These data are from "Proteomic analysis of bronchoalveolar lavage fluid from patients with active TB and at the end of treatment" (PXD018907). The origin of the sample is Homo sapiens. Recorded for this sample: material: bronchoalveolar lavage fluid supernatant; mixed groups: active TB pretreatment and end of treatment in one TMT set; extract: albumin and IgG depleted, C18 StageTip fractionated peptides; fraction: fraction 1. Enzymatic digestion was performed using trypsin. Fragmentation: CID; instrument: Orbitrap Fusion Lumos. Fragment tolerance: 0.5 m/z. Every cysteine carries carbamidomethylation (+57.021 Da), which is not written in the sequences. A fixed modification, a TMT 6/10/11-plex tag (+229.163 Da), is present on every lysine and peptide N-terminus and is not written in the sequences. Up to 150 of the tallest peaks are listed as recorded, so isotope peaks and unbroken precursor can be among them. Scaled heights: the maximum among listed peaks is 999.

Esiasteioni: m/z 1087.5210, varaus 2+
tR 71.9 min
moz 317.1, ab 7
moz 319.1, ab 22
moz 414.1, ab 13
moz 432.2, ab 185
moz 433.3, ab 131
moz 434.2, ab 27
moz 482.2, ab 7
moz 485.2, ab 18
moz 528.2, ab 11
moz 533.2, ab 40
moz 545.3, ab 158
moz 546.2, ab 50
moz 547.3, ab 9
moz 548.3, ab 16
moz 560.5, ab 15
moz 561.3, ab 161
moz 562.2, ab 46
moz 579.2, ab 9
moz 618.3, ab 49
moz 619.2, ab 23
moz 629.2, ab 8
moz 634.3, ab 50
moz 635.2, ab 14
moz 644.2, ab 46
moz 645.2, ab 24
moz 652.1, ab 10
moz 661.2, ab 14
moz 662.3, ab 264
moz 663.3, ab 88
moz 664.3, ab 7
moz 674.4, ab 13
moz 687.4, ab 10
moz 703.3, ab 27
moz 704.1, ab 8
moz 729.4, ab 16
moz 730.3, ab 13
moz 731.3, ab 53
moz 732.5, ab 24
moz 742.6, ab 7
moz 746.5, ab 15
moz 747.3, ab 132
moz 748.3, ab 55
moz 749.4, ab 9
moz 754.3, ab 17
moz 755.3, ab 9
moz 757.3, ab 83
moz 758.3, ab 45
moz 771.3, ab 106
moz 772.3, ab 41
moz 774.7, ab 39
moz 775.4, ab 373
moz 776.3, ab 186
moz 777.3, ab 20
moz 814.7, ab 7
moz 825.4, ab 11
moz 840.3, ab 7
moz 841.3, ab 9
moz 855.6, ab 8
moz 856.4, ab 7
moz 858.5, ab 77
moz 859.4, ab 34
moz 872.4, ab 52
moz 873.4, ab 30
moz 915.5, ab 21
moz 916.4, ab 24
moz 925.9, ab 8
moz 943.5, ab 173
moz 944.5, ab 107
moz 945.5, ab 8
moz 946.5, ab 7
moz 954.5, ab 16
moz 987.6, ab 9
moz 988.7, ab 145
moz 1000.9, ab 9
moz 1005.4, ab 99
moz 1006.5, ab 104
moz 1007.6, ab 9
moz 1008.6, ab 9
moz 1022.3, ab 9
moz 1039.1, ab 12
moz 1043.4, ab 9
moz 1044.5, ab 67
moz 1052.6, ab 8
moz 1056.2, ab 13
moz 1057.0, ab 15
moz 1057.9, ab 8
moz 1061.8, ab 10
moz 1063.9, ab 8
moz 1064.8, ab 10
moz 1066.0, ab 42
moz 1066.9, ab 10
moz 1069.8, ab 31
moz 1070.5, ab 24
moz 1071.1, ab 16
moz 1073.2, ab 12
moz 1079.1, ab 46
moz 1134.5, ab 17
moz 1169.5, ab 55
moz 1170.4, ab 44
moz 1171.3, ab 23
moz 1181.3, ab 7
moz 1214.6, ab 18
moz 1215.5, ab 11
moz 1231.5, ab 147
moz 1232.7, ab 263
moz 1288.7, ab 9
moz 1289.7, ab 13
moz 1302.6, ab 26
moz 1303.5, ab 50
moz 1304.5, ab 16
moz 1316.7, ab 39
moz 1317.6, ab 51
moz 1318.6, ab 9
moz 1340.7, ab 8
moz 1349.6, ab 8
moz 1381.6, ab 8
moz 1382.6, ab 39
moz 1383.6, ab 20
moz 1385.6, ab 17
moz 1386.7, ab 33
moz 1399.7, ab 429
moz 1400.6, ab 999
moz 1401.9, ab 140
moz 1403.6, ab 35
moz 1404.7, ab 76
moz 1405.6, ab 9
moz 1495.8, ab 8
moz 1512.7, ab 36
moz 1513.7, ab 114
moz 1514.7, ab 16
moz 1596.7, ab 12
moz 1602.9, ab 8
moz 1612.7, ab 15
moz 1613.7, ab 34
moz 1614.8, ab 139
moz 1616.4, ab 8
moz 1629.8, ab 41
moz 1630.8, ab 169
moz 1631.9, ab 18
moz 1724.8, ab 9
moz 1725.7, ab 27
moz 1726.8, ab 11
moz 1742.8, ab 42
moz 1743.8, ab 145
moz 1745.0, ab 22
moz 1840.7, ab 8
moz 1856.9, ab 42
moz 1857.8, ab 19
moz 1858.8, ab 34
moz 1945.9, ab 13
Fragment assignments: 319.1 y(3) +SGR; 545.3 y(5) +PE; 771.3 y(7) +PE; 858.5 y(8) +S; 1005.4 y(9) +F; 1231.5 y(11) +PE; 1302.6 y(12) +A; 1399.7 y(13) +P; 1512.7 y(14) +L; 1613.7 y(15) +T; 1742.8 y(16) +E; 432.2 b(2) +SD; 561.3 b(3) +E; 662.3 b(4) +T; 775.4 b(5) +L; 872.4 b(6) +P; 943.5 b(7) +A; 1169.5 b(9) +PE; 1316.7 b(10) +F; 1403.6 b(11) +S; 1629.8 b(13) +PE; 1382.6 y(13)-NH3; 1725.7 y(16)-NH3; 644.2 b(4)-H2O; 757.3 b(5)-H2O; 1386.7 b(11)-NH3; 533.2 a(3); 634.3 a(4); 747.3 a(5); 915.5 a(7); 546.2 y(5) isotope; 562.2 b(3) isotope; 663.3 b(4) isotope; 772.3 y(7) isotope; 776.3 b(5) isotope; 859.4 y(8) isotope; 873.4 b(6) isotope; 944.5 b(7) isotope; 1170.4 b(9) isotope; 1383.6 y(13)-NH3 isotope
Best hit: SDETLPAPEFSPEPESGR
Posterior probability: 0.99
Also possible: nothing close
PTMs: only the fixed ones
Elemental formula: C91[13C]4H145N22[15N]O35
Calculated mass: 2173.0378 Da
Intensity explained: 47%
From protein: Alpha-1B-glycoprotein (A1BG, P04217)
Residues: 302-319
Species: Homo sapiens
Cleavage: one end was not made by the enzyme
Order taken from the database: S1-D2, P8-E9, P12-E13, P14-E15, S16-R18